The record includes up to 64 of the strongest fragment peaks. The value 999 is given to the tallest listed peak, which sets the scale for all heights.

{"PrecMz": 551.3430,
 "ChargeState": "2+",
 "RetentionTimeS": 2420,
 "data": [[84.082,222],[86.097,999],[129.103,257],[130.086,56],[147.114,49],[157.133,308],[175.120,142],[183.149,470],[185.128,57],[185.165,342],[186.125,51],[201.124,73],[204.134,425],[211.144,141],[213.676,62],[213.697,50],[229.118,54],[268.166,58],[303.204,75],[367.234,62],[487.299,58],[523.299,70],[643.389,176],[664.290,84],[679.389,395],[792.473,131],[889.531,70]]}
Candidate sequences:
  VIPLGVYGRK, probability 99%
PTMs: none
Elemental formula: C52H88N14O12
Calculated monoisotopic mass: 1100.6706 Da
Precursor mass error: +0.8 ppm
Explained intensity: 67%
Bonds covered: 5 of 9
Measured neutral mass: 1100.671 Da
Residues whose order the peaks leave open: V1-I2, G5-V6, Y7-R9
Peak labels: 84.082 imm(K-NH3); 86.097 imm(L/I); 129.103 y1-H2O; 130.086 y1-NH3; 147.114 y1; 183.149 internal IP-CO; 185.165 a2; 211.144 internal IP; 268.166 internal PLG; 367.234 internal PLGV; 523.299 y4; 679.389 y6; 792.473 y7; 889.531 y8

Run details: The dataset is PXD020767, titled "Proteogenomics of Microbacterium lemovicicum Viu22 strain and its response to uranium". The sample was sourced from Microbacterium sp. LEw-1055. The proteins underwent trypsin digestion. Acquisition was done on Q Exactive HF.